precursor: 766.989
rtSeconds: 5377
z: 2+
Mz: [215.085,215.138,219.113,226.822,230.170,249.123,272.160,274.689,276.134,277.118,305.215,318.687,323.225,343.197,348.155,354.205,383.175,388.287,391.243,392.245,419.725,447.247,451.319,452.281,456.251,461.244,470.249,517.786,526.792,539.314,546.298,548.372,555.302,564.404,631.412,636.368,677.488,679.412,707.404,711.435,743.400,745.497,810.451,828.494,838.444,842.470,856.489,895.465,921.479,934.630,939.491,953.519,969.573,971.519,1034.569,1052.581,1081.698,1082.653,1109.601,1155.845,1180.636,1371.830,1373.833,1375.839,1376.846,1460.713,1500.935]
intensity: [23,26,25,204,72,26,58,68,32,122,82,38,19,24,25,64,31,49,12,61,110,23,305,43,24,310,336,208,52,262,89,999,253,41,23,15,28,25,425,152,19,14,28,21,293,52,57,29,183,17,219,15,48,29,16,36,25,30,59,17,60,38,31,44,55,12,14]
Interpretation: (+304.21)-FFSGLILK(+304.21), probability 45%; else (+304.21)-FFSGLIIK(+304.21), probability 45%
Leucine and isoleucine cannot be told apart here.
Peak labels for the first candidate:
- 305.215: intact tag
- 451.319: y1
- 452.281: b1
- 564.404: y2
- 677.488: y3
- 743.400: b4
- 828.494: a5
- 856.489: b5
- 934.630: y6
- 969.573: b6
- 1081.698: y7
- 1082.653: b7
Looks chimeric with: (+304.21)-SFPAMTLGAFEMYPK(+304.21) (3+), giving b2 539.314, y2 548.372, b3 636.368, b4 707.404, y3 711.435, b5 838.444, b6 939.491, y5 971.519, b7 1052.581, b8 1109.601, b9 1180.636

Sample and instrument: The origin of the sample is Bdellovibrio bacteriovorus HD100. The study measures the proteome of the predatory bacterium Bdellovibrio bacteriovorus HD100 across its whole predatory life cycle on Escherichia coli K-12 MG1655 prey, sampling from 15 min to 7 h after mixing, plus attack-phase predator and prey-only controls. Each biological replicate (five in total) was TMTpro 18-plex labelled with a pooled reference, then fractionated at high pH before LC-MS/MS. Recorded for this sample: strain: HD100 and K-12 MG1655; material: cell pellet; genotype: wild type; medium: Ca/HEPES buffer. Digestion of the proteins employed trypsin. The instrument was Orbitrap Fusion Lumos.